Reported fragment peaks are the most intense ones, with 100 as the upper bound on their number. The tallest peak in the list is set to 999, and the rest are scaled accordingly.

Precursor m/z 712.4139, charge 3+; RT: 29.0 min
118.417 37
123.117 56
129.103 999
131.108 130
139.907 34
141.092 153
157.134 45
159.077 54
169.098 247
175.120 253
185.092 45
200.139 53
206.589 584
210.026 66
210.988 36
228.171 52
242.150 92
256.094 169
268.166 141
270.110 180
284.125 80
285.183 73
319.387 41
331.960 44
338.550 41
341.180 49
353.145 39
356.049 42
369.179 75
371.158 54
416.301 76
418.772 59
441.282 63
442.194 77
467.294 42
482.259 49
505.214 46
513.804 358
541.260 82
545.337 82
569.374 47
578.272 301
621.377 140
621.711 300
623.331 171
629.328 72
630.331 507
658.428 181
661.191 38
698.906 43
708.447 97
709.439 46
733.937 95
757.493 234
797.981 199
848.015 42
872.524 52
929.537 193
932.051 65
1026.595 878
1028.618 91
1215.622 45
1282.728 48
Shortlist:
- ASDPAVKALGAKPGDVIEIKR (high, 99%)
Theoretical neutral mass: 2134.2110 Da | Bonds covered: 15 of 20 | From protein: DNA-directed RNA polymerase subunit Rpo5 (rpo5, Q8U0M2) | Protein positions: 45-65 | Species: Pyrococcus furiosus | Order not shown by the fragments: A1-S2, A8-L9, G10-K12, I19-K20
Peak identities: {"b2": 159.077, "y1": 175.120, "y3-NH3²⁺": 200.139, "internal-ALG": 242.150, "b3-H2O": 256.094, "internal-PAV": 268.166, "internal-PGD": 270.110, "internal-DPA": 284.125, "b4-H2O": 353.145, "internal-PGDV": 369.179, "b4": 371.158, "y3": 416.301, "b5": 442.194, "b11-H2O²⁺": 482.259, "y9²⁺": 513.804, "b6": 541.260, "y4": 545.337, "y18³⁺": 621.377, "y18³⁺ isotope": 621.711, "y5": 658.428, "y14²⁺": 733.937, "y6": 757.493, "y15²⁺": 797.981, "y7": 872.524, "y8": 929.537, "y9": 1026.595, "y12": 1282.728}

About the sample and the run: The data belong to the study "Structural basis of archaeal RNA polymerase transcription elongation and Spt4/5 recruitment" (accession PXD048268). The sample originates from Pyrococcus furiosus. Conditions of this sample: material: His-tag affinity eluate from cell lysate; genotype: His-tagged rpoD (RNA polymerase subunit D); treatment: pulldown bait: His-tagged RNA polymerase; time: 12 hours growth; medium: half-strength SME with yeast extract, peptone, pyruvate; setting: 95 °C, anaerobic. Cleaved with trypsin. Run on Q Exactive HF.